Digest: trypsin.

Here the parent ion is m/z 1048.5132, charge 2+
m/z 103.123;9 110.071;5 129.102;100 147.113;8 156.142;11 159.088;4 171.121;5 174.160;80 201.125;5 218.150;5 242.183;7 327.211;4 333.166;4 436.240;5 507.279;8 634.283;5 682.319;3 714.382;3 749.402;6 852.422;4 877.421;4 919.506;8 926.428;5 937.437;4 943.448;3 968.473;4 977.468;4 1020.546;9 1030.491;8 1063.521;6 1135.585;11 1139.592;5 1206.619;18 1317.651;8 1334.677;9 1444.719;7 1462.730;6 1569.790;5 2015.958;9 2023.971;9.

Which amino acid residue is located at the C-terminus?
Lysine (K).

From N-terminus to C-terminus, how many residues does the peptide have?
Length: 20 residues.

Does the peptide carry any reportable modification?
Yes. On the peptide: deamidation on N10.

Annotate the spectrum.
| m/z | ion |
|---|---|
| 147.113 | y(1) |
| 436.240 | y(4) |
| 507.279 | y(5) |
| 749.402 | y(7) |
| 919.506 | y(9) |
| 1020.546 | y(10) |
| 1135.585 | y(11) |
| 1206.619 | y(12) |
| 1334.677 | y(13) |
| 1462.730 | y(14) |
| 201.125 | b(2) |
| 634.283 | b(6) |
| 129.102 | y(1)-18 |
| 1317.651 | y(13)-17 |
| 1444.719 | y(14)-18 |

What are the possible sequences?
SLTSNMQQAN[Deamidated]TGIEIASTTK
Estimated confidence: 99%

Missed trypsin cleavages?
No missed cleavages.

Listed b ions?
b2 and b6.